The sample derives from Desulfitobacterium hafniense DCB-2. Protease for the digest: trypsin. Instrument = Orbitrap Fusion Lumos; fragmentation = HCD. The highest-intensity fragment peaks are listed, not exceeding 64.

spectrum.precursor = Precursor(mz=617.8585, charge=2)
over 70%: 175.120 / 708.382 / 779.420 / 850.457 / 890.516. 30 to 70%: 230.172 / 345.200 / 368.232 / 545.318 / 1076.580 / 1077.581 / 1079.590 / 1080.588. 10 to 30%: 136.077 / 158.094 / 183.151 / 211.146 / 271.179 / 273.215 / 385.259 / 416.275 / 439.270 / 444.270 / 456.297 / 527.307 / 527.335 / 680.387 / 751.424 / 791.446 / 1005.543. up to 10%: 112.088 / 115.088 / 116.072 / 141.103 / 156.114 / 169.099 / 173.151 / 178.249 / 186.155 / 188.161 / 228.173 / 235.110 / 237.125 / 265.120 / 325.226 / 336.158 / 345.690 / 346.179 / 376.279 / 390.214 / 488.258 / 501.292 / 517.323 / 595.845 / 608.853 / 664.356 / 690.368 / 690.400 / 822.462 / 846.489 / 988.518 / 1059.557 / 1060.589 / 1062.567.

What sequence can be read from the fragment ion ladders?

The 2+ precursor at m/z 617.8585 corresponds to a neutral mass of 1233.702 Da.

The y series goes from the C-terminus, and its starting value is water plus a proton (19.018):
y1 175.120: +156.102 = R
y3 385.259: +210.139 = a gap (could be L/I + P, in either order)
y4 456.297: +71.038 = A
y5 527.335: +71.038 = A
y6 690.400: +163.065 = Y
y7 791.446: +101.046 = T
y8 890.516: +99.070 = V
Remainder from the last y ion to MH+: 344.19 = D with the terminal +229.16

Beginning at a proton (1.007), read the b ions from the N-terminus:
b1 345.200: +344.193 = D with the terminal +229.16
b2 444.270: +99.070 = V
b3 545.318: +101.048 = T
b4 708.382: +163.064 = Y
b5 779.420: +71.038 = A
b6 850.457: +71.037 = A
b8 1060.589: +210.132 = a gap (could be L/I + P, in either order)
End of the b ladder to MH+ - H2O: 156.11 = R

So far the sequence reads [TMT6plex]-DVTYAA[210.132 Da]R, with masses in place of the unread parts.

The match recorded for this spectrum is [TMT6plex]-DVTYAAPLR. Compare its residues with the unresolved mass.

210.132 = PL (calculated 210.137)
The whole peptide comes to 1233.692 Da, against 1233.702 measured.

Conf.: 99%
Explained peaks:
- R-NH3 immonium, 112.088
- Y immonium, 136.077
- AP-CO internal, 141.103
- y1-NH3, 158.094
- AP internal, 169.099
- y1, 175.120
- PL-CO internal, 183.151
- PL internal, 211.146
- tag ion, 230.172
- YA internal, 235.110
- TY-CO internal, 237.125
- TY internal, 265.120
- y2-NH3, 271.179
- TYA internal, 336.158
- b1, 345.200
- y3-NH3, 368.232
- y3, 385.259
- a2, 416.275
- y4-NH3, 439.270
- b2, 444.270
- y4, 456.297
- a3, 517.323
- b3-H2O, 527.307
- y5, 527.335
- b3, 545.318
- prec-H2O++, 608.853
- a4, 680.387
- b4-H2O, 690.368
- y6, 690.400
- b4, 708.382
- a5, 751.424
- b5, 779.420
- y7, 791.446
- a6, 822.462
- b6, 850.457
- y8, 890.516
- b8, 1060.589